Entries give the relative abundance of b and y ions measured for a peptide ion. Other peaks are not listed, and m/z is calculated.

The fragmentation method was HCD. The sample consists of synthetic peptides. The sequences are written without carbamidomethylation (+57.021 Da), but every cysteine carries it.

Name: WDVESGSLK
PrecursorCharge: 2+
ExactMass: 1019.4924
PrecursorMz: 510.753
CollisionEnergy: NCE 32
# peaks
> 147.113   45 (y1)
> 260.197   23 (y2)
> 302.114   33 (b2)
> 404.250   20 (y4)
> 491.282   47 (y5)
> 620.325   50 (y6)
> 719.393   83 (y7)
> 834.420   100 (y8)
> 874.394   8 (b8)
END

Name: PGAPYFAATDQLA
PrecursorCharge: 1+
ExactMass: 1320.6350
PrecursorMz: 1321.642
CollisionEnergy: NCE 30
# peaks
> 155.081   14 (b2)
> 226.119   44 (b3)
> 323.171   14 (b4)
> 486.235   56 (b5)
> 633.303   100 (b6)
> 689.346   9 (y7)
> 704.340   89 (b7)
> 775.377   42 (b8)
> 876.425   22 (b9)
> 991.452   61 (b10)
> 1096.531   19 (y10)
> 1119.510   27 (b11)
> 1232.595   14 (b12)
END

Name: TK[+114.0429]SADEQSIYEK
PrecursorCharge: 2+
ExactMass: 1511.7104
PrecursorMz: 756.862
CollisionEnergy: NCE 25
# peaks
> 147.113   6 (y1)
> 276.155   7 (y2)
> 344.193   38 (b2)
> 431.225   10 (b3)
> 439.219   21 (y3)
> 502.262   4 (b4)
> 552.303   3 (y4)
> 617.289   5 (b5)
> 639.335   8 (y5)
> 706.339   13 (y11^2+)
> 746.332   3 (b6)
> 767.393   7 (y6)
> 874.390   4 (b7)
> 896.436   9 (y7)
> 961.422   3 (b8)
> 1011.463   14 (y8)
> 1074.506   11 (b9)
> 1082.500   20 (y9)
> 1169.532   100 (y10)
> 1237.570   5 (b10)
> 1366.612   4 (b11)
END

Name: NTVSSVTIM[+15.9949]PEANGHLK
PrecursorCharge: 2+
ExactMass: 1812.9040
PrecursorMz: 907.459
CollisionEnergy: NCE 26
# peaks
> 216.098   38 (b2)
> 315.166   23 (b3)
> 402.198   8 (b4)
> 588.299   8 (b6)
> 689.346   8 (b7)
> 799.914   15 (y15^2+)
> 865.453   100 (y8)
> 949.466   15 (b9)
> 1012.488   77 (y9)
> 1125.572   15 (y10)
> 1226.620   92 (y11)
> 1325.688   15 (y12)
> 1412.720   8 (y13)
> 1499.752   15 (y14)
END

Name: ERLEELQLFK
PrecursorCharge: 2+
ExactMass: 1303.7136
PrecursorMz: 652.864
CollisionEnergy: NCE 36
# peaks
> 147.113   55 (y1)
> 286.151   6 (b2)
> 294.181   64 (y2)
> 329.164   3 (b5^2+)
> 385.706   10 (b6^2+)
> 399.235   3 (b3)
> 407.265   16 (y3)
> 449.735   10 (b7^2+)
> 506.277   2 (b8^2+)
> 528.278   11 (b4)
> 535.324   3 (y4)
> 588.343   8 (y9^2+)
> 648.408   4 (y5)
> 657.320   55 (b5)
> 770.404   51 (b6)
> 777.451   3 (y6)
> 898.463   100 (b7)
> 906.493   2 (y7)
> 1011.547   43 (b8)
> 1019.577   3 (y8)
> 1158.615   14 (b9)
END

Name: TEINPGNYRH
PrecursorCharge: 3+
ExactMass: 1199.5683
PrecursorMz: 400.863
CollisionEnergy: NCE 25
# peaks
> 156.077   4 (y1)
> 231.098   33 (b2)
> 372.183   100 (y6^2+)
> 429.204   18 (y7^2+)
> 458.225   7 (b4)
> 475.241   6 (y3)
> 485.746   14 (y8^2+)
> 550.268   8 (y9^2+)
> 589.284   16 (y4)
> 646.306   11 (y5)
> 726.342   5 (b7)
> 743.358   68 (y6)
> 857.401   8 (y7)
END

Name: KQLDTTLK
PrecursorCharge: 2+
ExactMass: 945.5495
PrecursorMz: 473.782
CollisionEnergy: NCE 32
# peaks
> 147.113   78 (y1)
> 257.161   11 (b2)
> 260.197   28 (y2)
> 361.245   13 (y3)
> 370.245   7 (b3)
> 400.729   4 (b7^2+)
> 462.292   35 (y4)
> 485.272   11 (b4)
> 577.319   22 (y5)
> 586.320   9 (b5)
> 687.367   20 (b6)
> 690.403   100 (y6)
> 800.451   26 (b7)
> 818.462   89 (y7)
END

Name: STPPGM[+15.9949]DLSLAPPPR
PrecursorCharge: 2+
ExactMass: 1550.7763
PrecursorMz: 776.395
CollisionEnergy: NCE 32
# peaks
> 175.119   1 (y1)
> 369.224   2 (y3)
> 466.277   18 (y4)
> 537.314   5 (y5)
> 633.829   9 (y12^2+)
> 682.356   100 (y13^2+)
> 737.430   5 (y7)
> 850.515   6 (y8)
> 965.541   3 (y9)
> 1169.598   2 (y11)
> 1266.651   7 (y12)
END